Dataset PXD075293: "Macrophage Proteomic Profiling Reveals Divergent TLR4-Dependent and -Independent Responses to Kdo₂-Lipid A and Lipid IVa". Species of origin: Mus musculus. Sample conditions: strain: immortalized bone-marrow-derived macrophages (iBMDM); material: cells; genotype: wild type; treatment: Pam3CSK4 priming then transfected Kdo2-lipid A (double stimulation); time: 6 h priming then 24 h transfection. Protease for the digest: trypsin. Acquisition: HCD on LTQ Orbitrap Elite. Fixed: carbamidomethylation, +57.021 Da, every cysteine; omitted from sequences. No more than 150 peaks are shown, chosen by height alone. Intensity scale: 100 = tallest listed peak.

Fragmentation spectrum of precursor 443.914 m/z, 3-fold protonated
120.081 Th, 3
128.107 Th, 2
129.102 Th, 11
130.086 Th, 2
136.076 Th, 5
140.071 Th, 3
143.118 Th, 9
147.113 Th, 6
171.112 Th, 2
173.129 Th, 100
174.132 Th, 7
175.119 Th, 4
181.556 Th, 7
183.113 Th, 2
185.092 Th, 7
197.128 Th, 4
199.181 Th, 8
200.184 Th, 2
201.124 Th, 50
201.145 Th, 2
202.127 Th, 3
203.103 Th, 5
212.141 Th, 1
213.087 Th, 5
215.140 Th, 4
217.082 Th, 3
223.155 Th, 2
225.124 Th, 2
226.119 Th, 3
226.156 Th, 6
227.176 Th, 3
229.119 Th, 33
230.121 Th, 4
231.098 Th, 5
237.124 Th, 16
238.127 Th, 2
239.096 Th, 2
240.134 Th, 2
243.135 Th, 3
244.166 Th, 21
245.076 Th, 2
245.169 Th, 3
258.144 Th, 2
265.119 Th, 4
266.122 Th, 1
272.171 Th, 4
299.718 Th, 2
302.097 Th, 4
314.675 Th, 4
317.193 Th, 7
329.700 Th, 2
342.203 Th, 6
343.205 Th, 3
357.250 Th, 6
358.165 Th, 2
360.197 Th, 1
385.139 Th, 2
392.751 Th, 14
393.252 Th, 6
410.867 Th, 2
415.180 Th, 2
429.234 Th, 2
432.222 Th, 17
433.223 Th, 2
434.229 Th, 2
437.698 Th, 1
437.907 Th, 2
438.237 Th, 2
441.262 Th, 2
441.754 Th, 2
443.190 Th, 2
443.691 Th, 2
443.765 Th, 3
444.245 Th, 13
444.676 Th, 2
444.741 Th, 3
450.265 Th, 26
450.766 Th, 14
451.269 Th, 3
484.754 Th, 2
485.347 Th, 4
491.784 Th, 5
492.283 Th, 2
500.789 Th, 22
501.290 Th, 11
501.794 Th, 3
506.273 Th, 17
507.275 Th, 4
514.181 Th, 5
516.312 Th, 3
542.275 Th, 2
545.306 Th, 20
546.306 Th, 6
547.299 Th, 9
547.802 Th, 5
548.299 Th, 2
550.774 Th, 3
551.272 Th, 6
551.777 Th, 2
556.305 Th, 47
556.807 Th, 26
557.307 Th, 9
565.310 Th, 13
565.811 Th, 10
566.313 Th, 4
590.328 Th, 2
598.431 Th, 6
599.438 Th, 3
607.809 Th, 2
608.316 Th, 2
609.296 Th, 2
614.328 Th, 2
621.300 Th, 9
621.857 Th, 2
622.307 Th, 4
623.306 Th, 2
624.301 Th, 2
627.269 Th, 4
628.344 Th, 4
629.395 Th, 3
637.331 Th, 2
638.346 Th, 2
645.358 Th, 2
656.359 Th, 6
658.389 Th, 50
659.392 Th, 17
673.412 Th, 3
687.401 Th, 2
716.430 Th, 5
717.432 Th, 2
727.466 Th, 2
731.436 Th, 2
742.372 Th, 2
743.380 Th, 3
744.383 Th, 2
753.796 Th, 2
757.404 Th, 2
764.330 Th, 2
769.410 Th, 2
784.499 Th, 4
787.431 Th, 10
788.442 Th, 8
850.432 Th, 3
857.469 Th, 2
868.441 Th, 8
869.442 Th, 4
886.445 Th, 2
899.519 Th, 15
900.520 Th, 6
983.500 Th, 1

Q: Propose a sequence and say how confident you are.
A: SLETN[+0.9840]GEIKLPK
Certainty: 0.99

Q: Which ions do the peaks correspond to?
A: 173.129 [a2+], 201.124 [b2+], 556.305 [y10-H2O++], 556.807 [y10-H2O++ iso1], 450.265 [y8++], 500.789 [y9++], 244.166 [y2+], 899.519 [y8+], 392.751 [y7++], 450.766 [y8++ iso1], 565.310 [y10++], 129.102 [y1-H2O+], 501.290 [y9++ iso1], 565.811 [y10++ iso1], 557.307 [y10-H2O++ iso2], 174.132 [a2+ iso1], 598.431 [y5+], 393.252 [y7++ iso1], 226.156 [y2-H2O+], 900.520 [y8+ iso1], 357.250 [y3+], 147.113 [y1+], 213.087 [internal-ET-H2O], 491.784 [y9-H2O++], 231.098 [internal-ET], 203.103 [internal-ET-CO], 485.347 [y4+], 566.313 [y10++ iso2], 215.140 [internal-LE-CO], 302.097 [internal-N[+0.9840]GE], 784.499 [y7+], 501.794 [y9++ iso2], 245.169 [y2+ iso1], 451.269 [y8++ iso2], 243.135 [internal-LE], 217.082 [internal-TN[+0.9840]], 202.127 [b2+ iso1], 599.438 [y5+ iso1], 130.086 [y1-NH3+], 441.262 [y8-H2O++], 441.754 [y8-NH3++], 437.907 [precursor-H2O+++], 299.718 [y5++], 727.466 [y6+], 621.857 [y11++], 492.283 [y9-H2O++ iso1], 225.124 [internal-LE-H2O], 183.113 [b2-H2O+], 415.180 [internal-N[+0.9840]GEI]

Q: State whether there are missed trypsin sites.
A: Cleavage was missed after K9, for a total of 1.

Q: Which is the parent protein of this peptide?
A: E3 ubiquitin-protein ligase RNF213 (Rnf213, E9Q555), residues 4785 to 4796; number of other genes with the same peptide: 1.